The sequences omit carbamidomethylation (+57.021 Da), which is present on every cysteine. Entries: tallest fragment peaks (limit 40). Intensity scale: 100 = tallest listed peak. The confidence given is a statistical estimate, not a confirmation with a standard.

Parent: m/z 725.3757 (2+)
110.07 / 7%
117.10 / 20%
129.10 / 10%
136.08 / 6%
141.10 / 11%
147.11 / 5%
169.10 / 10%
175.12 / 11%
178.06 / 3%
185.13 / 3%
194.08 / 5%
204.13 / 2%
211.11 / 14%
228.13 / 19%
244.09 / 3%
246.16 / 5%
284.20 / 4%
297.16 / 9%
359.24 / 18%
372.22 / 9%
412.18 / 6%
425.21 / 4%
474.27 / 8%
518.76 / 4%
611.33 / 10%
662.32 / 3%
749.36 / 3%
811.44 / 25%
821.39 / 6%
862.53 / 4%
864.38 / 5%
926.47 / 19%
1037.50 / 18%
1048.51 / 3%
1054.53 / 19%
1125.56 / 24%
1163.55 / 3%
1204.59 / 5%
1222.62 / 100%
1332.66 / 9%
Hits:
#1 VQPAQDSLHDIAR | 0.99
Modifications: none
Mass error: -0.2 ppm
Matched intensity: 80%
Bonds covered: 10 of 12
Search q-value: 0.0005
Source protein: Unconventional myosin-IXa isoform X1 (LOC118274396, A0A9R0DC63)
Species: Spodoptera frugiperda
Peak labels:
1222.62 → y11
811.44 → y7
1125.56 → y10
926.47 → y8
228.13 → b2
1054.53 → y9
359.24 → y3
1037.50 → y9-NH3
211.11 → b2-NH3
175.12 → y1
141.10 → internal PA-CO
169.10 → internal PA
611.33 → y5
1332.66 → y12-H2O
297.16 → internal QPA
474.27 → y4
110.07 → imm H
412.18 → internal PAQD
246.16 → y2
1204.59 → b11
425.21 → internal QPAQ
518.76 → y9-H2O 2+
185.13 → internal IA
244.09 → internal QD

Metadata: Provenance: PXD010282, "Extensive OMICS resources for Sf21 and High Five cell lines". The study covers Spodoptera frugiperda and Trichoplusia ni. The sample: strain: Sf21; material: cells; extract: tryptic peptides, high pH reversed-phase prefractionated; method: MaxQuant Andromeda peak list, HCD FTMS. Proteolytic enzyme: trypsin. The peak lists were processed by MaxQuant, which moves fragments of known charge to their 1+ m/z.